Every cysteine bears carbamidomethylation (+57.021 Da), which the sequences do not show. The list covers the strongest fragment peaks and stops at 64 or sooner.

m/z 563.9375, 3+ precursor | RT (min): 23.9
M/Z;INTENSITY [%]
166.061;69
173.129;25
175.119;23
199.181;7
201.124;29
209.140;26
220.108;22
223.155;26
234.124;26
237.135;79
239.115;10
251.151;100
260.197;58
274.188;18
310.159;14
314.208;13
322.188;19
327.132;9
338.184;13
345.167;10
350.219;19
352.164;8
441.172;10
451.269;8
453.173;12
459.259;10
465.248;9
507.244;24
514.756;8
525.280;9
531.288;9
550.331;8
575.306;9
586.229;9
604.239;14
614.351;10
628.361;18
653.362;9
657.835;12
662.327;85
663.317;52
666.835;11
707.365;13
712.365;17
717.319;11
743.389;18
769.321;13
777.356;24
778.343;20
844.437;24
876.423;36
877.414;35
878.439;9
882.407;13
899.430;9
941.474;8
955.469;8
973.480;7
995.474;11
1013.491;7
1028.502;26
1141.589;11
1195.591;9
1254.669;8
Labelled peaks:
175.119: y1 +R
274.188: y2 +V
628.361: y3 +K(bio)
743.389: y4 +D
844.437: y5 +T
973.480: y6 +E
441.172: b4
604.239: b5 +Y
717.319: b6 +I
955.469: y6-H2O
666.835: y9-H2O^2+
586.229: b5-H2O
Candidate: SDHTYIETDK(bio)VR (40%); else another sequence or form (60%)

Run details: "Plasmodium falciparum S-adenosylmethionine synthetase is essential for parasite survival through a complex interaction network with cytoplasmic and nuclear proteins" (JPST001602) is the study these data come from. Sample details: organism: Plasmodium falciparum; strain: NF54; extract: streptavidin pull-down of biotinylated proteins; method: nanoLC-MS/MS Orbitrap Exploris 480 DDA positive mode. The protease used was trypsin. Dissociation method: HCD.